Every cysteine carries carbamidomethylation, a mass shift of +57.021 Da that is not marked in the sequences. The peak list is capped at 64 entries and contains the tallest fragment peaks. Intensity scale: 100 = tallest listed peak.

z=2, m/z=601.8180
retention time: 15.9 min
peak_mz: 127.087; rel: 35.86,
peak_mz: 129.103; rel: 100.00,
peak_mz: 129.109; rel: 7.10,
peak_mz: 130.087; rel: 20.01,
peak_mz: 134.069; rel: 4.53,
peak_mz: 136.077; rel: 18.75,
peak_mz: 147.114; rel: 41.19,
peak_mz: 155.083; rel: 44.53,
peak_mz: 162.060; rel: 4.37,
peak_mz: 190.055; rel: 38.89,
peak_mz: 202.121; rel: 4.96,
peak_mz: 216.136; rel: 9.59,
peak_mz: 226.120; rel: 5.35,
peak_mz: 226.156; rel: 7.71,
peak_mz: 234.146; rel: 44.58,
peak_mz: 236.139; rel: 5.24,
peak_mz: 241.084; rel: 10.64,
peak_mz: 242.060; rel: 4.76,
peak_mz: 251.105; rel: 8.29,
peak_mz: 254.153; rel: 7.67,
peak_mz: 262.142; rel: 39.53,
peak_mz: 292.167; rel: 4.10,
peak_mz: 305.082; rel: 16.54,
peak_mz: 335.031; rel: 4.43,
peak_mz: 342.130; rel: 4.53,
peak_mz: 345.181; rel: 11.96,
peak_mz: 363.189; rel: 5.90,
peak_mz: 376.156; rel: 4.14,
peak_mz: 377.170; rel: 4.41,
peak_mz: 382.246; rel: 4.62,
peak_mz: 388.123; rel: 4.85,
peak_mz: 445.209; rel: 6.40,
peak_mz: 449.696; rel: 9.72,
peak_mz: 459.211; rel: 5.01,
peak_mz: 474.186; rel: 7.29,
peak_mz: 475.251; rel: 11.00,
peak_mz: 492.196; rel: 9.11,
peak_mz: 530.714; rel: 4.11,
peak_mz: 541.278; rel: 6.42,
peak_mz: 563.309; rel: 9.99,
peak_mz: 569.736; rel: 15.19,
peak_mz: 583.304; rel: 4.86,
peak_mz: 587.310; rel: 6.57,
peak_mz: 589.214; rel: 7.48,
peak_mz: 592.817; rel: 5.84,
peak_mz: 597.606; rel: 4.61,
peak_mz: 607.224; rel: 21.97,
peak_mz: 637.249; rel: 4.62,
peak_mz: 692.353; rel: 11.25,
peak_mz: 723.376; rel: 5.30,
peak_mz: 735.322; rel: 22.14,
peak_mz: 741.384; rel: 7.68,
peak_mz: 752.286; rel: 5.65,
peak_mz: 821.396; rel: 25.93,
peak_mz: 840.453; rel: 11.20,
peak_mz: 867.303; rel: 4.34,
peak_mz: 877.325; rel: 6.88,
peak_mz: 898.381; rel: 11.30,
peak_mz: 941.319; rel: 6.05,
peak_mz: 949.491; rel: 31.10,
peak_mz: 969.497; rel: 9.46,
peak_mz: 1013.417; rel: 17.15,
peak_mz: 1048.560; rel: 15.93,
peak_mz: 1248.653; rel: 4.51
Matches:
- GPVKEETVESK	high, 99%
Modified residues: none
Molecular formula: C51H87N13O20
Precursor error: +2.0 ppm
Explained intensity: 56%
Bond coverage: 9 of 10
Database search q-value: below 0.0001
Source protein: AT-rich interactive domain-containing protein 4A isoform X2 (LOC113504862, A0A7E5WQX1)
Protein positions: 1086-1096
Organism: Trichoplusia ni
Observed mass: 1201.621 Da
Order taken from the database: G1-P2
Peak assignments: 127.087 -> a2 | 129.103 -> y1-H2O | 130.087 -> y1-NH3 | 147.114 -> y1 | 155.083 -> b2 | 216.136 -> y2-H2O | 226.156 -> a3 | 234.146 -> y2 | 236.139 -> b3-H2O | 254.153 -> b3 | 345.181 -> y3-H2O | 363.189 -> y3 | 382.246 -> b4 | 459.211 -> int. EETV | 475.251 -> y8(2+) | 563.309 -> y5 | 592.817 -> precursor-H2O(2+) | 692.353 -> y6 | 723.376 -> b7-H2O | 741.384 -> b7 | 821.396 -> y7 | 840.453 -> b8 | 949.491 -> y8 | 969.497 -> b9 | 1048.560 -> y9

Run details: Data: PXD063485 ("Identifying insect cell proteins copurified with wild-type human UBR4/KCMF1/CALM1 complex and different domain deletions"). Material from Trichoplusia ni was analysed. Conditions of this sample: strain: High Five cells; material: purified recombinant human UBR4/KCMF1/CALM1 complex with copurified insect proteins; extract: HisTrap affinity and size-exclusion purification. Enzymatic digestion was performed using trypsin. Instrument = Orbitrap Exploris 480; fragmentation = HCD.